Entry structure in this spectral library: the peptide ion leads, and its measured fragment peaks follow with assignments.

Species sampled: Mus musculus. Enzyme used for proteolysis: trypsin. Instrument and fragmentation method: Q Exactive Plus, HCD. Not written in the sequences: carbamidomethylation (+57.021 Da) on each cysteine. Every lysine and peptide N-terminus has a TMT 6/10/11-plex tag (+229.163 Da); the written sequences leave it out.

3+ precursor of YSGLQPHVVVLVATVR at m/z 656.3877
101.071	122	immonium Q
109.076	999	?
110.071	336	immonium H
120.081	335	?
136.075	117	immonium Y
158.092	92	y1-NH3
159.091	193	?
175.118	550	y1
176.159	78	?
201.101	131	?
207.123	566	?
230.169	901	intact tag
235.118	315	?
248.180	721	?
286.150	77	?
312.227	76	int. VVL
315.258	71	?
316.217	76	?
325.688	74	?
341.159	101	?
343.253	118	?
344.211	358	?
376.275	101	?
409.139	125	?
429.300	160	?
444.300	222	?
457.295	406	?
492.775	279	?
499.343	81	?
503.350	103	?
506.772	315	b7^2+
508.364	84	?
515.374	123	?
525.357	140	?
535.305	70	?
537.284	330	b3
542.310	69	?
543.368	554	?
545.338	94	y5
556.302	95	b8^2+
556.363	478	?
588.859	112	?
589.113	115	?
605.841	191	b9^2+
622.373	88	a4
647.877	109	?
650.368	465	b4
658.420	121	y6
667.394	70	?
710.436	101	?
739.386	88	?
750.432	108	a5
756.411	312	?
757.489	214	y7
778.425	845	b5
855.482	120	?
856.557	406	y8
896.515	82	?
955.627	282	y9
968.562	75	?
1153.647	91	?
1154.644	237	?
1156.653	224	?
1189.742	94	y11
P(correct): 99%

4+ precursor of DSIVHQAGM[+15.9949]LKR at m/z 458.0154
101.071	44	immonium Q
103.054	41	?
107.967	39	?
110.071	999	immonium H
120.081	794	?
155.092	71	?
157.125	39	?
175.118	152	y1
216.126	61	?
230.169	446	intact tag
248.180	211	?
266.124	70	?
316.709	58	?
345.196	99	b1
362.882	41	?
374.561	104	?
376.274	269	?
393.262	75	?
393.743	60	?
395.894	42	y8^3+
404.232	87	a2
407.742	66	?
425.743	64	?
428.780	293	y6-CH4SO^2+
432.227	472	b2
436.624	42	?
437.760	57	?
439.742	89	?
442.015	102	parent-CH4SO^4+
442.267	107	parent-CH4SO^4+ 13C
443.263	93	?
455.252	55	b6^2+
460.779	72	y6^2+
473.290	81	?
475.261	161	?
479.788	62	?
483.804	42	?
484.296	160	?
484.780	74	?
490.316	313	?
492.809	453	y7-CH4SO^2+
493.784	129	?
503.769	55	?
511.787	66	?
515.302	41	?
516.778	147	?
517.316	220	a3
520.298	40	?
524.809	102	y7^2+
525.784	226	?
527.301	56	b3-H2O
529.303	124	?
543.821	44	?
545.311	511	b3
547.308	57	?
552.296	42	?
552.797	43	?
561.301	160	?
561.338	214	y8-CH4SO^2+
564.822	43	?
593.338	61	y8^2+
596.821	71	?
637.383	47	?
644.378	372	b4
P(correct): 99%

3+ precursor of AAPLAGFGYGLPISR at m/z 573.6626
103.054	25	?
110.071	30	?
115.086	18	?
119.049	28	?
120.080	999	immonium F
136.075	503	immonium Y
143.117	16	?
158.092	37	y1-NH3
159.091	22	?
175.118	161	y1
177.101	125	int. GF-CO
183.148	163	int. PL-CO
193.096	82	int. GY-CO
202.118	31	?
205.096	75	int. GF
211.143	81	int. PL
221.091	55	int. GY
230.169	138	intact tag
235.151	60	?
236.646	46	y4^2+
245.123	70	y2-NH3
248.180	50	?
262.117	36	int. GFG
262.149	58	y2
268.165	25	int. GLP
273.211	52	a1
277.695	16	?
278.112	64	int. GYG
291.693	27	?
298.175	31	int. PIS
301.206	152	b1
305.159	17	?
327.211	93	?
344.247	54	a2
355.722	39	?
372.242	494	b2
375.233	29	y3
412.252	22	?
429.256	17	?
454.275	18	y4-H2O
455.259	114	y4-NH3
457.767	18	?
469.294	52	b3
472.286	384	y4
478.281	24	?
485.326	20	?
554.384	92	a4
582.379	338	b4
585.369	59	y5
625.419	37	a5
629.378	16	?
642.390	340	y6
653.415	188	b5
698.401	20	?
710.436	460	b6
716.410	22	?
739.384	20	?
805.451	103	y7
829.509	29	a7
857.503	37	b7
862.473	218	y8
914.524	90	b8
1066.562	28	y10
1134.610	19	b10
P(correct): 99%

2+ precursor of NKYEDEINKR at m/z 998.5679
112.087	43	immonium R-NH3
155.125	75	?
156.122	69	?
157.132	114	?
158.129	51	?
158.135	159	?
159.132	76	?
173.149	62	?
175.118	408	y1
175.155	58	?
176.159	121	?
188.159	89	?
230.169	999	intact tag
249.699	47	?
313.242	39	?
316.217	56	a1
344.166	72	?
344.211	130	b1
532.374	118	y2
629.390	95	y3-NH3
646.416	72	y3
673.472	80	a2
701.467	149	b2
732.442	45	?
759.499	205	y4
826.966	70	y9^2+
828.509	56	?
836.531	59	a3
864.529	86	b3
870.532	80	y5-H2O
871.516	124	y5-NH3
883.987	45	?
888.541	783	y5
897.515	38	?
910.995	45	?
911.505	161	?
919.506	66	?
920.011	226	?
920.516	503	?
960.050	49	?
968.551	299	?
977.558	52	?
981.549	90	?
986.538	69	y6-NH3
989.564	212	parent-H2O^2+
990.057	928	parent-NH3^2+
993.568	125	b4
1003.566	158	y6
1010.599	42	?
1108.598	581	b5
1132.613	52	y7
1209.640	42	a6
1237.639	129	b6
1295.674	100	y8
1350.726	57	b7
1464.768	46	b8
1481.788	44	?
1682.907	49	?
1766.973	71	?
1820.988	66	?
1821.990	157	?
1838.010	128	?
1839.011	424	?
1840.011	535	?
P(correct): 99%

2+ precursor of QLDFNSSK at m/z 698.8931
110.071	101	?
120.081	48	immonium F
136.075	46	?
158.092	37	?
159.091	27	?
173.149	85	?
175.118	124	?
175.156	66	?
176.159	78	?
186.152	43	?
188.159	93	?
228.097	25	?
229.166	38	?
230.169	999	intact tag
247.196	56	?
248.180	75	?
287.191	26	?
297.223	23	?
303.222	78	?
330.233	154	a1
331.217	84	?
343.254	25	?
358.228	318	b1
376.275	168	y1
400.237	46	?
436.275	33	?
443.317	42	a2
463.306	76	y2
471.311	97	b2
518.801	61	?
529.316	24	?
541.307	320	?
550.338	90	y3
560.278	23	?
586.338	332	b3
586.421	114	?
605.309	31	?
664.382	53	y4
666.911	25	?
671.429	41	?
671.513	34	?
677.371	65	?
677.704	119	?
678.036	125	?
681.389	23	?
689.886	27	parent-H2O^2+
690.383	70	parent-NH3^2+
705.409	26	a4
733.407	41	b4
745.894	156	?
748.425	23	?
811.449	162	y5
847.450	57	b5
848.442	23	?
926.476	47	y6
936.991	27	?
937.996	43	?
1039.559	89	y7
1160.573	41	?
1221.636	28	?
1222.632	42	?
1238.655	56	?
1239.656	124	?
1241.662	127	?
P(correct): 99%